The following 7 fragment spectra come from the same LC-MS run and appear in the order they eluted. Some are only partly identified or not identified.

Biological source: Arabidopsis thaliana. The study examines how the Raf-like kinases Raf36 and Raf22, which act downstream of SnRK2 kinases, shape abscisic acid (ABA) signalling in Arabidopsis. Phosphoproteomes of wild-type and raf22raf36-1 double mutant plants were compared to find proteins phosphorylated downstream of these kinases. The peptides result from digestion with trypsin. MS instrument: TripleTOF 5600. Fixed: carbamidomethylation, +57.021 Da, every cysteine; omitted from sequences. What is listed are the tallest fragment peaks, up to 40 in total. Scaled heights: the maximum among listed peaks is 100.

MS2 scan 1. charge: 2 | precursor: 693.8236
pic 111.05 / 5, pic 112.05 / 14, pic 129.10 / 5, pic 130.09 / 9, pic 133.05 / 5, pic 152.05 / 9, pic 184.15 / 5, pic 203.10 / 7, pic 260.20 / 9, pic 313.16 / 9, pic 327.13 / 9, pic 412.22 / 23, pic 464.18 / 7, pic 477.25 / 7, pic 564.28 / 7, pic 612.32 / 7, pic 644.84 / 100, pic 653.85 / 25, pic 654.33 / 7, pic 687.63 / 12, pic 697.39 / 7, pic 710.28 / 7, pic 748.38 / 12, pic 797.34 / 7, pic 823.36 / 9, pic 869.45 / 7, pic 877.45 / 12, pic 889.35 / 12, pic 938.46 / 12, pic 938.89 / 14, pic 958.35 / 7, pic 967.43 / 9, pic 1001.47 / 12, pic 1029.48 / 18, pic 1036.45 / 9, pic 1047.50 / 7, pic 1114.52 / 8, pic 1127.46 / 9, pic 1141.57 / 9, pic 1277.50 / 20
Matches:
- SRS[Phospho]VEALSGCLK (75%)
- S[Phospho]RSVEALSGCLK (25%)
Too few site-determining ions to place the modification firmly.
Ion assignments for the first candidate:
* 129.10 = y1-H2O+
* 130.09 = y1-NH3+
* 260.20 = y2+
* 313.16 = b3-H3PO4+
* 412.22 = b4-H3PO4+
* 477.25 = y4+
* 564.28 = y5+
* 612.32 = b6-H3PO4+
* 644.84 = parent-H3PO4++
* 710.28 = b6+
* 823.36 = b7+
* 869.45 = b9-H3PO4+
* 877.45 = y8+
* 967.43 = b9+
* 1029.48 = b10-H3PO4+
* 1127.46 = b10+

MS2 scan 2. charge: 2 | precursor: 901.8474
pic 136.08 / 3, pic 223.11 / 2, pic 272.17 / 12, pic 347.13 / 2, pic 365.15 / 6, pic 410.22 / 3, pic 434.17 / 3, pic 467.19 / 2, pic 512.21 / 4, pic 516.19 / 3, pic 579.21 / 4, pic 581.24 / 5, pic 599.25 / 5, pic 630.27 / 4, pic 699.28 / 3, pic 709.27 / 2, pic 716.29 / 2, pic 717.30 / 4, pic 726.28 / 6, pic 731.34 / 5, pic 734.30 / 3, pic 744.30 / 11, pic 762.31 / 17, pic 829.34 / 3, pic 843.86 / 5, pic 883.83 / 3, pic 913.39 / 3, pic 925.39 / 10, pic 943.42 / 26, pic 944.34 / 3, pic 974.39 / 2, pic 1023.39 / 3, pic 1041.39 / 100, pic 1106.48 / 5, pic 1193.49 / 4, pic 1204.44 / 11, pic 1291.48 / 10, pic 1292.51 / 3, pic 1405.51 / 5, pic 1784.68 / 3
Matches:
- FSYNSYPDSTDSS[Phospho]PR (75%)
- FSYNSYPDSTDS[Phospho]SPR (10%)
- FSYNSYPDS[Phospho]TDSSPR (10%)
- FSYNSYPDST[Phospho]DSSPR (5%)
Too few site-determining ions to place the modification firmly.
Ion assignments for the first candidate:
* 136.08 = Imm-Y
* 272.17 = y2+
* 347.13 = int. SYN-H2O
* 365.15 = int. SYN
* 512.21 = b4+
* 516.19 = int. PDSTD
* 581.24 = b5-H2O+
* 599.25 = b5+
* 731.34 = y7-H3PO4+
* 744.30 = b6-H2O+
* 762.31 = b6+
* 943.42 = y9-H3PO4+
* 944.34 = y8+
* 974.39 = b8+
* 1023.39 = y9-H2O+
* 1041.39 = y9+
* 1106.48 = y10-H3PO4+
* 1193.49 = y11-H3PO4+
* 1204.44 = y10+
* 1291.48 = y11+
* 1405.51 = y12+

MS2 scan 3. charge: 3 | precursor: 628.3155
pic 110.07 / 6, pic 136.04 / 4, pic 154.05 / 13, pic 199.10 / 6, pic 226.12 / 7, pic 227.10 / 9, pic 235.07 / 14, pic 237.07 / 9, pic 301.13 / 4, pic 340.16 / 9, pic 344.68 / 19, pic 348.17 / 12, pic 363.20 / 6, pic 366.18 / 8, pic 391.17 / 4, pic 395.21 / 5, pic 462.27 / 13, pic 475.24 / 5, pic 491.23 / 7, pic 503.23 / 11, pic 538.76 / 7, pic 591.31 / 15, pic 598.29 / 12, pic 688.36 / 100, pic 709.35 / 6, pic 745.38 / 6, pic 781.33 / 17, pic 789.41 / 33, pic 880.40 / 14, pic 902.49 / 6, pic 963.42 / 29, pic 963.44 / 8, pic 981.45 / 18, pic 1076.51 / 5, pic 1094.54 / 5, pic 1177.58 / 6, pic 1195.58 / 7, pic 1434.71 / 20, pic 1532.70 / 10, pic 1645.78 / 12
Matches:
- DLHHYDVTITPEVTSR (99%)
Molecular formula: C82H127N23O28
Calculated mass: 1881.9221 Da
Error: +1.4 ppm
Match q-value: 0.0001
Ion assignments:
* 110.07 = Imm-H
* 227.10 = int. PE
* 301.13 = int. HY
* 344.68 = y6++
* 348.17 = b3-H2O+
* 363.20 = y3+
* 366.18 = b3+
* 391.17 = b6++
* 395.21 = y7++
* 462.27 = y4+
* 475.24 = a4+
* 491.23 = b8++
* 503.23 = b4+
* 538.76 = b9-H2O++
* 591.31 = y5+
* 598.29 = b10++
* 688.36 = y6+
* 781.33 = b6+
* 789.41 = y7+
* 880.40 = b7+
* 902.49 = y8+
* 963.44 = b8-H2O+
* 981.45 = b8+
* 1076.51 = b9-H2O+
* 1094.54 = b9+
* 1177.58 = b10-H2O+
* 1195.58 = b10+

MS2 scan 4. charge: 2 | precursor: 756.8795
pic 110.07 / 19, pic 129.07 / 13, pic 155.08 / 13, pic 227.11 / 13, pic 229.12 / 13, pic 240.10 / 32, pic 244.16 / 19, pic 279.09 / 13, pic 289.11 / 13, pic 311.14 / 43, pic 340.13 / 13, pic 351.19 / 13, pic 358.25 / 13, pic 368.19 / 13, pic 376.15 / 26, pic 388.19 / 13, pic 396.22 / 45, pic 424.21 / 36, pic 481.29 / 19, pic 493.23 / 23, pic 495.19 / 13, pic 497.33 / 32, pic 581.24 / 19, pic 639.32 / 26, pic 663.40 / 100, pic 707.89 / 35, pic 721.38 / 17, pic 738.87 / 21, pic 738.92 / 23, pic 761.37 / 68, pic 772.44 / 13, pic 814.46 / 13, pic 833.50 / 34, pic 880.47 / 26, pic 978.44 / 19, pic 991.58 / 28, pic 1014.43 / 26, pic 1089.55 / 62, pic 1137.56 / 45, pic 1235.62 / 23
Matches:
- [Gln->pyro-Glu]-QQAISAGLPS[Phospho]PRPK (90%)
Molecular formula: C63H106N19O22P
Calculated mass: 1511.7497 Da
Error: -3.5 ppm
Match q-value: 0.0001
Ion assignments:
* 129.07 = int. AG
* 240.10 = b2+
* 311.14 = b3+
* 396.22 = a4+
* 424.21 = b4+
* 493.23 = b5-H2O+
* 639.32 = b7+
* 663.40 = y6-H3PO4+
* 707.89 = parent-H3PO4++
* 761.37 = y6+
* 833.50 = y8-H3PO4+
* 991.58 = y10-H3PO4+
* 1089.55 = y10+

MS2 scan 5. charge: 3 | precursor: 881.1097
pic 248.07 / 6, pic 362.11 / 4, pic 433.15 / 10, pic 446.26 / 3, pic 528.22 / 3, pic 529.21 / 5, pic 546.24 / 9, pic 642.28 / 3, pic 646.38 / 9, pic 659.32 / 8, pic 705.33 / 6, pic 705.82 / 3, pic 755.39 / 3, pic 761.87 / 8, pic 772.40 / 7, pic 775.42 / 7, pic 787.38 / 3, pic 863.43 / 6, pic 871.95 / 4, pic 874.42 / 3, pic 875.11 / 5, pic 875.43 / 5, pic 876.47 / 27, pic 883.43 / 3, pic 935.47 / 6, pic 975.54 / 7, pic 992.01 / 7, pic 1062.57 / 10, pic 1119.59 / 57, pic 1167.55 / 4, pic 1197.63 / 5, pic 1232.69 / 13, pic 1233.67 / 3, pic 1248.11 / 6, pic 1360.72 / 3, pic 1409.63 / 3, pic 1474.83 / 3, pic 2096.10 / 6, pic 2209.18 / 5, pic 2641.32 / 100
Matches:
- KANAFQVS[Phospho]QNLLQEKESSLVEAK (50%)
- KANAFQVS[Phospho]QNLQLEKESSLVEAK (5%)
- anything else (45%)
The peaks leave doubt about the order of one residue pair.
Ion assignments for the first candidate:
* 446.26 = y4+
* 646.38 = y6+
* 761.87 = b13++
* 875.11 = parent-H2O+++
* 875.43 = parent-NH3+++
* 1119.59 = y10+
* 1248.11 = b22++
* 1360.72 = y12+
* 2641.32 = parent+

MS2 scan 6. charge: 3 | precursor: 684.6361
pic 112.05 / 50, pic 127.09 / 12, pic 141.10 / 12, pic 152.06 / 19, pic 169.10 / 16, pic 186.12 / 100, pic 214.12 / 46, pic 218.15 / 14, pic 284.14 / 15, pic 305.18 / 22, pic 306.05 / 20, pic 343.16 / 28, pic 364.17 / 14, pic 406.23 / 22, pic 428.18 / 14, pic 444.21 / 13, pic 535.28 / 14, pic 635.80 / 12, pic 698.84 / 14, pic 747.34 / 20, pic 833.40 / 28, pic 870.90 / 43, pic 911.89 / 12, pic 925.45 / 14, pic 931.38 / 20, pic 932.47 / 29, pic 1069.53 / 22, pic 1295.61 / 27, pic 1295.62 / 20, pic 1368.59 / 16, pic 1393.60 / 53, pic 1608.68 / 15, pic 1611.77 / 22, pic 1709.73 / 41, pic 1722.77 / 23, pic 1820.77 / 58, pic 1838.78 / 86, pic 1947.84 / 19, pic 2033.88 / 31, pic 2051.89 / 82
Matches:
- NVETNTPEHVS[Phospho]QTETSAK (80%)
- NVETNTPEHVSQT[Phospho]ETSAK (15%)
Too few site-determining ions to place the modification firmly.
Ion assignments for the first candidate:
* 186.12 = a2+
* 214.12 = b2+
* 218.15 = y2+
* 305.18 = y3+
* 343.16 = b3+
* 406.23 = y4+
* 444.21 = b4+
* 535.28 = y5+
* 698.84 = y13-H3PO4++
* 747.34 = y7-NH3+
* 833.40 = y8-H3PO4+
* 870.90 = y16-H3PO4++
* 931.38 = y8+
* 932.47 = y9-H3PO4+
* 1069.53 = y10-H3PO4+
* 1295.62 = y12-H3PO4+
* 1393.60 = y12+
* 1608.68 = y14+
* 1611.77 = y15-H3PO4+
* 1709.73 = y15+
* 1820.77 = y16-H2O+
* 1838.78 = y16+
* 2051.89 = parent+

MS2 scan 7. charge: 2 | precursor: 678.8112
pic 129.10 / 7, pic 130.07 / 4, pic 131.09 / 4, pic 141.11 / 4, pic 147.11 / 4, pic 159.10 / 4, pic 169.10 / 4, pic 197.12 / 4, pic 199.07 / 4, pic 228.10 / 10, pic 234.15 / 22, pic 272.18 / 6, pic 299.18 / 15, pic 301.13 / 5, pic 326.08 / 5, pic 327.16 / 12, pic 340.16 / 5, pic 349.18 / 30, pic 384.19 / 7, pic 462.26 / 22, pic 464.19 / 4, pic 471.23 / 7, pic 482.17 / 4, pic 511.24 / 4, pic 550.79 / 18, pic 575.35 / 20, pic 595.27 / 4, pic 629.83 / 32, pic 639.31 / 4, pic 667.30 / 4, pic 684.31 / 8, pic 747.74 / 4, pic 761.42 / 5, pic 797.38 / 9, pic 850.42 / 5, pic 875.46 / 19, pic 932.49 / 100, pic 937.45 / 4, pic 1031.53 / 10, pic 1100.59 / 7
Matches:
- SAS[Phospho]VGNWILDSK (95%)
Molecular formula: C56H90N15O22P
Calculated mass: 1355.6122 Da
Error: -3.2 ppm
Ion assignments:
* 129.10 = y1-H2O+
* 147.11 = y1+
* 228.10 = b3-H3PO4+
* 234.15 = y2+
* 326.08 = b3+
* 327.16 = b4-H3PO4+
* 349.18 = y3+
* 384.19 = b5-H3PO4+
* 462.26 = y4+
* 482.17 = b5+
* 550.79 = y10-H3PO4++
* 575.35 = y5+
* 629.83 = parent-H3PO4++
* 684.31 = b7-H3PO4+
* 761.42 = y6+
* 797.38 = b8-H3PO4+
* 875.46 = y7+
* 932.49 = y8+
* 1031.53 = y9+
* 1100.59 = y10-H3PO4+